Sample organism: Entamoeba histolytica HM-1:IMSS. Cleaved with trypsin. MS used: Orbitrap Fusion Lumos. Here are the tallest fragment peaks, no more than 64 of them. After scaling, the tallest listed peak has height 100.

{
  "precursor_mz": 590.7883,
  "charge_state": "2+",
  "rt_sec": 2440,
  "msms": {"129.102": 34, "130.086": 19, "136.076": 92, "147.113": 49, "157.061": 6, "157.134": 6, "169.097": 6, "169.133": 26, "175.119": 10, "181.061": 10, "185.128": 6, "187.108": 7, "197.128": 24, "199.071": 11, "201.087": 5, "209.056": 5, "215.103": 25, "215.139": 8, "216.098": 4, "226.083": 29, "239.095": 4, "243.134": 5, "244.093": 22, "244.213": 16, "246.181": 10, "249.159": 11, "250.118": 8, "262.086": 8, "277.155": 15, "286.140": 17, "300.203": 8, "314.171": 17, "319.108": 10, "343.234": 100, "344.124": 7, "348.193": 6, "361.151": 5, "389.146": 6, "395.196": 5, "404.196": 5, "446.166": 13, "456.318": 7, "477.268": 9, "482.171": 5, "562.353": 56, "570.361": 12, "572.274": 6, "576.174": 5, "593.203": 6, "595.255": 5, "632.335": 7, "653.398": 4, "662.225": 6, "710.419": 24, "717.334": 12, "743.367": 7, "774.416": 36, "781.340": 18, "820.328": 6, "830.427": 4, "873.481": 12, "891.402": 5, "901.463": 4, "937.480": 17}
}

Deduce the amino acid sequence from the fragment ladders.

Precursor m/z 590.7883 at 2+ works out to 1179.562 Da neutral mass.

The y-ion series, read from the C-terminus, with a start of 19.018 (water plus a proton):
y1 147.113: +128.095 = K
y2 246.181: +99.068 = V
y3 343.234: +97.053 = P
y4 456.318: +113.084 = L/I
y5 570.361: +114.043 = N
y7 774.416: +204.055 = a gap that fits G + M(+15.99) (order open)
y8 937.480: +163.064 = Y
Between the last y ion and the whole peptide (MH+): 243.09 = a gap that fits D + Q, or E + N, or G + W (order open)

Reading, N- to C-terminus: (243.09 Da)Y(204.055 Da)NLPVK (unresolved stretches are given as masses). Each L may be isoleucine.

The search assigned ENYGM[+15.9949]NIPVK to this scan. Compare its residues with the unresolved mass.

Gap 243.09 -> EN (243.086)
Gap 204.055 -> GM[+15.9949] (204.057)
Total: 1179.559 Da calculated, 1179.562 Da from the precursor.

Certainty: firm
Identified fragments: 129.102 [y1-H2O] | 130.086 [y1-NH3] | 136.076 [immonium Y] | 147.113 [y1] | 169.133 [internal PV-CO] | 197.128 [internal PV] | 216.098 [a2] | 226.083 [b2-H2O] | 244.093 [b2] | 246.181 [y2] | 262.086 [internal M[+15.9949]N] | 319.108 [internal GM[+15.9949]N] | 343.234 [y3] | 389.146 [b3-H2O] | 446.166 [b4-H2O] | 456.318 [y4] | 482.171 [internal NYGM[+15.9949]] | 570.361 [y5] | 593.203 [b5-H2O] | 653.398 [y6-CH4SO] | 710.419 [y7-CH4SO] | 774.416 [y7] | 820.328 [b7-H2O] | 873.481 [y8-CH4SO] | 937.480 [y8]